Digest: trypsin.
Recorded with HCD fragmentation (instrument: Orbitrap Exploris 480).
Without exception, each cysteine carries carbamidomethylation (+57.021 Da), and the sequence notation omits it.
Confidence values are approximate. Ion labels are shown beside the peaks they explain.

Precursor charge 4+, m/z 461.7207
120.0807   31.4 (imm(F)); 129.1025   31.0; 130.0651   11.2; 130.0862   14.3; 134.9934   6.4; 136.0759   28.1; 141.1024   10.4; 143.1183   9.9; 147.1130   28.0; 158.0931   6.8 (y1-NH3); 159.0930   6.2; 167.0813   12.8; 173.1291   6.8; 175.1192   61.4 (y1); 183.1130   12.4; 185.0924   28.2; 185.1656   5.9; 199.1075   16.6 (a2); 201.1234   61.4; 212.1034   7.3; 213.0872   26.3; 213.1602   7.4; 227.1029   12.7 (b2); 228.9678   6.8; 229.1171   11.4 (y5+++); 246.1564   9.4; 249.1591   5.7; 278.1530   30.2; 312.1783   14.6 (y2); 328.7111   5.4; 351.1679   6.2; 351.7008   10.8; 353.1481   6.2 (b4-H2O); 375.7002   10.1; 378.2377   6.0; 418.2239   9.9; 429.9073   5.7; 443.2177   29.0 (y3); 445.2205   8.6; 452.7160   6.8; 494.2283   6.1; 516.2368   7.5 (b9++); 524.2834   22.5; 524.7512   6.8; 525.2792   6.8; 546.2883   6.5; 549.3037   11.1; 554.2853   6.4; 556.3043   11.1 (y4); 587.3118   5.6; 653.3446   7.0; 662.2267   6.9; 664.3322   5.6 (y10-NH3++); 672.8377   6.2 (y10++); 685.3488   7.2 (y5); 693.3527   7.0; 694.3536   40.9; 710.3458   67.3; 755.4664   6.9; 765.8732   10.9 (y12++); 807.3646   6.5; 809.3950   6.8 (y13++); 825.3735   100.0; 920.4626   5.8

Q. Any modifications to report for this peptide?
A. No, there is none to report.

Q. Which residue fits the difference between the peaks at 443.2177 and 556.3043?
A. Spacing 113.0866 -> leucine or isoleucine (L/I), residue mass 113.0841.

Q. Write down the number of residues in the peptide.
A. It contains 15 residues.

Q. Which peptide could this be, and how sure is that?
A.
* PESGEMRPFQELMHR (prob. 99%)

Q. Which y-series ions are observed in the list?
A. y1, y2, y3, y4, y5, y10, y12 and y13.

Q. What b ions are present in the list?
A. b2 and b9.

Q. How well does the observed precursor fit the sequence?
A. The computed m/z is 461.7199; the error is therefore +1.7 ppm.

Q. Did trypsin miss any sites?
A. Count: 0.